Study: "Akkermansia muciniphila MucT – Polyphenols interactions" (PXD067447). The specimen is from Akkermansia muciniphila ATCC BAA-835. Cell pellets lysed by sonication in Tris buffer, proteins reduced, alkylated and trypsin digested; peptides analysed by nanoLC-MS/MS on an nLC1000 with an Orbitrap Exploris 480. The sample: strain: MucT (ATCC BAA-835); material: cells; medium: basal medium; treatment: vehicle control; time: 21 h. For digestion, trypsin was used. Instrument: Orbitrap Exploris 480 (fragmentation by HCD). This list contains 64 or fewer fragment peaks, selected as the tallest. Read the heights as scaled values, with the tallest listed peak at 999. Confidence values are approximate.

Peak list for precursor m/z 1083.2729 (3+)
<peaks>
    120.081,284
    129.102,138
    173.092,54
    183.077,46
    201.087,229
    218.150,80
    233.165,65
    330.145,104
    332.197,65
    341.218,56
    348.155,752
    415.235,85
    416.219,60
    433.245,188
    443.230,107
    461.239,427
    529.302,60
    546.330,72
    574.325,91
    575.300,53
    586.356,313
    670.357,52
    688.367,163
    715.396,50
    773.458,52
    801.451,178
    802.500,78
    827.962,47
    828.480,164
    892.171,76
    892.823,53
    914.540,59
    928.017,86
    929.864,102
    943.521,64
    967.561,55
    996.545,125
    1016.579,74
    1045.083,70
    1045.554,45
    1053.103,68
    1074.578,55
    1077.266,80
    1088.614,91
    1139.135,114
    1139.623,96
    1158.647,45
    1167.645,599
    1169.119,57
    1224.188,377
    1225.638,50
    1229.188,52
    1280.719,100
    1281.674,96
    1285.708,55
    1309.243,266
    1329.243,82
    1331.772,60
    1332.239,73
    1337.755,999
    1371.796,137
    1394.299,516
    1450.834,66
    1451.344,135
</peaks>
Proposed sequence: EAFILGGLIGTAIHSIGRASLNIDLEPTAVAK [very strong]
Chemical formula: C146H243N39O44; Calculated monoisotopic mass: 3246.7976 Da; Explained intensity: 84%; Source protein: Cell division protein FtsA (Amuc_1101, B2UR42); Neutral mass: 3246.797 Da
Fragment annotation:
218.15: y2
586.36: y6
715.40: y7
828.48: y8
943.52: y9
827.96: y16 2+
928.02: y18 2+
996.55: y19 2+
1053.10: y20 2+
1088.61: y21 2+
1139.14: y22 2+
1167.65: y23 2+
1224.19: y24 2+
1280.72: y25 2+
1309.24: y26 2+
1337.76: y27 2+
1394.30: y28 2+
1450.83: y29 2+
967.56: y29 3+
1016.58: y30 3+
201.09: b2
348.16: b3
461.24: b4
574.33: b5
688.37: b7
801.45: b8
914.54: b9
129.10: y1-H2O
1158.65: y23-H2O 2+
1329.24: y27-NH3 2+
183.08: b2-H2O
330.15: b3-H2O
443.23: b4-H2O
670.36: b7-H2O
173.09: a2
433.25: a4
546.33: a5
773.46: a8
1077.27: parent-H2O 3+
332.20: int AFI
341.22: int LNI
120.08: imm(F)
1451.34: y29 2+ 13C